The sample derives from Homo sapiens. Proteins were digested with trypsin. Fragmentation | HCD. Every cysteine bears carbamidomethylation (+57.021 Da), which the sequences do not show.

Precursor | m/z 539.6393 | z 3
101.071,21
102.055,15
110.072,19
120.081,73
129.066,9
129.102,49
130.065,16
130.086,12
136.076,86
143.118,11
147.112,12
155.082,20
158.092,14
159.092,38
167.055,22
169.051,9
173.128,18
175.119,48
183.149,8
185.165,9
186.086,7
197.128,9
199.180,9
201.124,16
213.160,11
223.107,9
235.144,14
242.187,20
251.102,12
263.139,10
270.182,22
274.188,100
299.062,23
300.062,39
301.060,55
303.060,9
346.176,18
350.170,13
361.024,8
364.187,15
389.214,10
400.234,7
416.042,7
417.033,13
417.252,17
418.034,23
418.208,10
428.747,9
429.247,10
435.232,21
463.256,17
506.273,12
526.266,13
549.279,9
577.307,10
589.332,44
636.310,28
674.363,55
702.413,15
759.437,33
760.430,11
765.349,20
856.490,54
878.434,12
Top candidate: LSYVLGQPGLSLDVR, probability 0.99
PTMs: none
Error: +1.7 ppm
From protein: 60 kDa lysophospholipase (ASPG, Q86U10)
Taxon: Homo sapiens
Peaks accounted for: y1 = 175.119, y2 = 274.188, y3 = 389.214, y5 = 589.332, y6 = 702.413, y7 = 759.437, y8 = 856.490, y8++ = 428.747, b2 = 201.124, b3 = 364.187, b4 = 463.256, y1-NH3 = 158.092, b3-H2O = 346.176, a2 = 173.128, internal VLG = 270.182, internal SYV = 350.170, imm(Q) = 101.071, imm(Y) = 136.076